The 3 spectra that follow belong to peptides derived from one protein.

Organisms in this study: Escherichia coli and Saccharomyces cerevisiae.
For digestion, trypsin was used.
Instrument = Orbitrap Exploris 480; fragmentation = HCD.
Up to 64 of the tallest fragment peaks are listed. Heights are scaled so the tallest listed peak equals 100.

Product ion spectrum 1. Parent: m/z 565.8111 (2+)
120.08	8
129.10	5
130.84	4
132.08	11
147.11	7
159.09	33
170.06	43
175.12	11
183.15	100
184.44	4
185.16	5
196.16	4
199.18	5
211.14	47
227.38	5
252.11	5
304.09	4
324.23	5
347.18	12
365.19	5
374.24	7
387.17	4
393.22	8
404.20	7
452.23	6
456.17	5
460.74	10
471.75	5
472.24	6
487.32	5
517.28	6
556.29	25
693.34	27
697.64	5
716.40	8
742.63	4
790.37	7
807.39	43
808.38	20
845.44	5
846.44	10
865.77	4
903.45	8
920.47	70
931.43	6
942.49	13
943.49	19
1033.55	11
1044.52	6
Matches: {"PILNHYFAR": "firm, 99%"}
Peak assignments:
175.12	y1
393.22	y3
556.29	y4
693.34	y5
347.18	y5^2
807.39	y6
404.20	y6^2
920.47	y7
460.74	y7^2
1033.55	y8
517.28	y8^2
211.14	b2
324.23	b3
790.37	y6-17
903.45	y7-17
452.23	y7-17^2
183.15	a2
252.11	int NH
365.19	int LNH
120.08	imm. F

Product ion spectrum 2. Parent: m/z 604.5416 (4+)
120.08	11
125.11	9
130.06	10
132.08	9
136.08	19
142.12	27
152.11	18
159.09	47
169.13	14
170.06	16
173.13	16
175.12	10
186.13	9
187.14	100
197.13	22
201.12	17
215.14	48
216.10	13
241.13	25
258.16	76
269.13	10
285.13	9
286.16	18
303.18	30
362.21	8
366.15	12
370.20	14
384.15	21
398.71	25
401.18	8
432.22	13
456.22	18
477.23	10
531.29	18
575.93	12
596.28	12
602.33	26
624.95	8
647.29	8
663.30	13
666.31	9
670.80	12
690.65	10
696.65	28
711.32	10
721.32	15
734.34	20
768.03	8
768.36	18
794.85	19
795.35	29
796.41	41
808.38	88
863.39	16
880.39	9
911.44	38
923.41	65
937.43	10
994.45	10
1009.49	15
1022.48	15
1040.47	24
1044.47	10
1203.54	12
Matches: {"LTLTNFHFTHYEN(+0.98)GHAVEQR": "firm, 99%"}
Peak assignments:
175.12	y1
303.18	y2
432.22	y3
531.29	y4
602.33	y5
370.20	y6^2
796.41	y7
398.71	y7^2
911.44	y8
456.22	y8^2
1040.47	y9
1203.54	y10
670.80	y11^2
721.32	y12^2
863.39	y14^2
575.93	y14^3
624.95	y15^3
1044.47	y17^2
696.65	y17^3
734.34	y18^3
768.03	y19^3
215.14	b2
197.13	b2-18
187.14	a2
216.10	int TN
285.13	int FH
120.08	imm. F
136.08	imm. Y
768.36	y19^3 13C

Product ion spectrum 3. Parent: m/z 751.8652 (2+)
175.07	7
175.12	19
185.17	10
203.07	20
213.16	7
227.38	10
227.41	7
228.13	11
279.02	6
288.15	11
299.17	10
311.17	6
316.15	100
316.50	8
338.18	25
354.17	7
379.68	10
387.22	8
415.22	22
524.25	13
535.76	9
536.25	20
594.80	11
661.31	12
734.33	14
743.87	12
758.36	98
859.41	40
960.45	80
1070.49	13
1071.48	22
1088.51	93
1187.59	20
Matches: {"SDLVQTTPHGEYR": "firm, 99%"}
Peak assignments:
175.12	y1
338.18	y2
524.25	y4
661.31	y5
758.36	y6
379.68	y6^2
859.41	y7
960.45	y8
1088.51	y9
1187.59	y10
203.07	b2
316.15	b3
415.22	b4
1071.48	y9-17
535.76	y9-18^2
536.25	y9-17^2
175.07	a2
288.15	a3
387.22	a4
185.17	int LV-28
213.16	int LV
228.13	int VQ

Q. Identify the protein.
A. Arylamine N-acetyltransferase (nhoA, P77567, Escherichia coli).

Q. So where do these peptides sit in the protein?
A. PILNHYFAR (3-11), SDLVQTTPHGEYR (138-150), LTLTNFHFTHYENGHAVEQR (215-234).

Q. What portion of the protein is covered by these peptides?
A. The protein has 281 residues and they cover 42 of them (15%).